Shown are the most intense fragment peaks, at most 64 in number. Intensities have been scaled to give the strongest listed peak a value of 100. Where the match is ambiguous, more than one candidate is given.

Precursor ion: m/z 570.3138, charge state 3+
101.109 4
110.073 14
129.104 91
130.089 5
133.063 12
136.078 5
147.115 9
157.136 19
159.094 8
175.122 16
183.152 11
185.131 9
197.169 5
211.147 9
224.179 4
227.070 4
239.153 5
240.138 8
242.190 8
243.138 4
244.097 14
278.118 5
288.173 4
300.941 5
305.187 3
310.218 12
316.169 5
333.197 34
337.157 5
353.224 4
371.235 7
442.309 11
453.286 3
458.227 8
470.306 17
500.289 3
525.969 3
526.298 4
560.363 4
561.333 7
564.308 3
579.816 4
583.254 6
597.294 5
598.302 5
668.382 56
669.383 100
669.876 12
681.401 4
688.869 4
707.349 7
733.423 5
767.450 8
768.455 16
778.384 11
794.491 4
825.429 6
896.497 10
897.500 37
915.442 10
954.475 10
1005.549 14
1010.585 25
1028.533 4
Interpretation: DQKPLVIHATSADWK
ID confidence: 0.99
PTMs: none | Molecular formula: C77H121N21O23 | Calculated mass: 1707.8944 Da | Error: +14.7 ppm | Intensity explained: 32% | Cleavages seen: 7 of 14 | Precursor neutral mass: 1707.920 Da | Residues the ladder does not order: D1-Q2, K3-V6, T10-D13
Ion assignments: {"imm(K)": 101.109, "imm(H)": 110.073, "y1-H2O+": 129.104, "y1-NH3+": 130.089, "y1+": 147.115, "imm(W)": 159.094, "b2-NH3+": 227.070, "b2+": 244.097, "y2-NH3+": 316.169, "y2+": 333.197, "y8++": 458.227, "prec-H2O+++": 564.308, "b6+": 681.401, "b13++": 688.869, "y6+": 707.349, "y13++": 733.423, "y7+": 778.384, "b7+": 794.491, "y8+": 915.442, "y9+": 1028.533}
Further peaks fit a co-eluting peptide: KLEVPAPIDR/2 at m/z 569.34, with y1+ 175.122, b2+ 242.190, b3+ 371.235, b4+ 470.306, y4+ 500.289, y6+ 668.382, y7+ 767.450, y8+ 896.497

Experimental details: Enzymatic digestion was performed using trypsin. The instrument in this experiment was Q Exactive HF-X; ions were fragmented by HCD.